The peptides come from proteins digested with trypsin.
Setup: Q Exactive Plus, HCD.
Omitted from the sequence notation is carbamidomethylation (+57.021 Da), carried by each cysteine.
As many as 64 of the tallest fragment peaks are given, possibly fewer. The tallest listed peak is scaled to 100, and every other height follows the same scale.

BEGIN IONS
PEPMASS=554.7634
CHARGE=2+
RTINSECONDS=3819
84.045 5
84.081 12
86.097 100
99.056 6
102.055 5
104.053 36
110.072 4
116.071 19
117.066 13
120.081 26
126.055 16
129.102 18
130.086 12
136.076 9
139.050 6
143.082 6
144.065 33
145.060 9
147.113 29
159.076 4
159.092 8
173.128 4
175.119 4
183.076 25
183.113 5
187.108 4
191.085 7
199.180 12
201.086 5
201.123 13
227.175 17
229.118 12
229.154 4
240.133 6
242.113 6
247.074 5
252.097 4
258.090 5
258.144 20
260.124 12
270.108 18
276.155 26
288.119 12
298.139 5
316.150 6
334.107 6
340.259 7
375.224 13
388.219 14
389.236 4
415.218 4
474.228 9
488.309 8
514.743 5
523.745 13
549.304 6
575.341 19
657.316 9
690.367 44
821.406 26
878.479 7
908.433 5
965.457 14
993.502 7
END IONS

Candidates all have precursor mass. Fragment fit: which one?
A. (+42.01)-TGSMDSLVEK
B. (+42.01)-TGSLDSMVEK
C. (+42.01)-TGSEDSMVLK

It's A: (+42.01)-TGSMDSLVEK.

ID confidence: very high
Marked peaks: {"84.05": "imm E-H2O", "84.08": "imm K-NH3", "86.10": "imm L/I", "102.06": "imm E", "104.05": "imm M", "116.07": "a1", "117.07": "internal GS-CO", "129.10": "y1-H2O", "130.09": "y1-NH3", "144.07": "b1", "145.06": "internal GS", "147.11": "y1", "173.13": "internal SL-CO", "183.08": "b2-H2O", "183.11": "internal SL-H2O", "201.09": "b2", "201.12": "internal SL", "229.12": "internal VE", "247.07": "internal MD", "258.14": "y2-H2O", "260.12": "a3", "270.11": "b3-H2O", "276.16": "y2", "288.12": "b3", "298.14": "internal DSL-H2O", "316.15": "internal DSL", "334.11": "internal SMD", "375.22": "y3", "415.22": "internal DSLV", "474.23": "y9-H2O++", "488.31": "y4", "575.34": "y5", "690.37": "y6", "821.41": "y7", "908.43": "y8", "965.46": "y9"}